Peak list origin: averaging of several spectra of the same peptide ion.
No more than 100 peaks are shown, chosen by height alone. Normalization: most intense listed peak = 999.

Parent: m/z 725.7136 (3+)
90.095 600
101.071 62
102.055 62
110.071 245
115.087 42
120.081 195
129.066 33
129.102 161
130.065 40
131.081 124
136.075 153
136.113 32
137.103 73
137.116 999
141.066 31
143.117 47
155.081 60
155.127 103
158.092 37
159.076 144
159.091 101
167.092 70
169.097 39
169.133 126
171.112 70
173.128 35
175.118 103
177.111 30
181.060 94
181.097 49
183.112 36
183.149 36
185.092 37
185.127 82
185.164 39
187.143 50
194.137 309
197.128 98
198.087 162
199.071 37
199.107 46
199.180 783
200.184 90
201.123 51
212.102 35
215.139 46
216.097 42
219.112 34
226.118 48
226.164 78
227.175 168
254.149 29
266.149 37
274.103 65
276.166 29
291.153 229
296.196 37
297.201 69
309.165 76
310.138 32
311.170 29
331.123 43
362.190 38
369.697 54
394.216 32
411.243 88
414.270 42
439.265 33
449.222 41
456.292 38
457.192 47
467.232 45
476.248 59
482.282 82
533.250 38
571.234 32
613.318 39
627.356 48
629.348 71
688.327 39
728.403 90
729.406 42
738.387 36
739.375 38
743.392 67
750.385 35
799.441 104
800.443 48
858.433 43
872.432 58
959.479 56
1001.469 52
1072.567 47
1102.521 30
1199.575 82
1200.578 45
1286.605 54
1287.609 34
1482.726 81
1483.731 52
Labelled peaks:
ion	m/z
y(1) +K[Label:13C(6)15N(2)]	155.127
y(2) +A	226.164
y(3) +A	297.201
y(4) +N	411.243
y(5) +A	482.282
y(6) +F	629.348
y(7) +N	743.392
y(8) +E	872.432
y(9) +E	1001.469
y(10) +T	1102.521
y(11) +P	1199.575
y(12) +S	1286.605
y(14) +PV	1482.726
b(2) +LI	227.175
y(1)-H2O	137.116
y(4)-NH3	394.216
b(3)-H2O	296.196
a(2)	199.180
internal SAD	274.103
internal DGK[Label:13C(6)15N(2)]	309.165
internal SADG	331.123
internal PTEE	457.192
internal PTEEN	571.234
immonium E	102.055
immonium F	120.081
a(2) M+1	200.184
y(11) M+1	1200.578
y(12) M+1	1287.609
y(14) M+1	1483.731
Peptide: LISADGK[Label:13C(6)15N(2)]PVSPTEENFANAAK[Label:13C(6)15N(2)]
Est. probability: 99%
Molecular formula: C82[13C]12H151N21[15N]4O33
Calculated monoisotopic mass: 2174.1190 Da
Bonds covered: 14 of 20
Protein match: Phosphate-binding protein PstS (pstS, P0AG82)
Protein positions: 234-254
Taxon: Escherichia coli
Order not fixed by the main ion series: S3-K7, P8-V9

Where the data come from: The sample was obtained from Escherichia coli. Fragmentation = HCD.